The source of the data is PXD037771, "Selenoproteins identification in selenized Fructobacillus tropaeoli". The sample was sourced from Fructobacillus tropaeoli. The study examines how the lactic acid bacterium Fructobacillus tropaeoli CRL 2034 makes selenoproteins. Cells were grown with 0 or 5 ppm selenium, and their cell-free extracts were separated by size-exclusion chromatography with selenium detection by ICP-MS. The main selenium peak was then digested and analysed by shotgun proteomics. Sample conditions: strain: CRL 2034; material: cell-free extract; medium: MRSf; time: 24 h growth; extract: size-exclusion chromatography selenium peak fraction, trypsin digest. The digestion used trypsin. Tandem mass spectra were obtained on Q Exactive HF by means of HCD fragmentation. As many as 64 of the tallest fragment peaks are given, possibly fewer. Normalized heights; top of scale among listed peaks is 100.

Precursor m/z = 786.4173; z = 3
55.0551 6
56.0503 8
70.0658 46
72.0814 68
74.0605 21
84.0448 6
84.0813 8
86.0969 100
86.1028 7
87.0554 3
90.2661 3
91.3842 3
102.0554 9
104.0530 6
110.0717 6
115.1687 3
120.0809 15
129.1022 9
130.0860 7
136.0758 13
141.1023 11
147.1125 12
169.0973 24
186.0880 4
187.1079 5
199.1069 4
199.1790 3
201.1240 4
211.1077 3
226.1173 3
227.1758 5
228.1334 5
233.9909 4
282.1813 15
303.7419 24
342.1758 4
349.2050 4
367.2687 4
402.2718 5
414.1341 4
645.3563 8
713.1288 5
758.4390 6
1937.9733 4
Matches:
1. LNNFDNGTEVTPALLIENGVVK: 0.90
Mods: none
Chemical formula: C104H169N27O35
Error: +1.1 ppm
Intensity explained: 78%
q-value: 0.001
From protein: Large ribosomal subunit protein uL15 (rplO, A0ABM9MYD0)
Residues: 80-101
Observed mass: 2356.230 Da
Order taken from the database: L1-N2, F4-L15, E17-N18, G19-V21
Fragment annotation: 147.11 (y(1)), 74.06 (y(1)²⁺), 402.27 (y(4)), 645.36 (y(6)), 758.44 (y(7)), 228.13 (b(2)), 342.18 (b(3)), 129.10 (y(1)-H2O), 130.09 (y(1)-NH3), 211.11 (b(2)-NH3), 1937.97 (b(18)-H2O), 141.10 (int. PA-CO), 169.10 (int. PA), 199.11 (int. TP), 199.18 (int. LL-CO), 201.12 (int. VT), 227.18 (int. LL), 282.18 (int. PAL), 70.07 (imm P), 72.08 (imm V), 84.04 (imm E-H2O), 84.08 (imm K-NH3), 86.10 (imm L/I), 87.06 (imm N), 102.06 (imm E), 120.08 (imm F)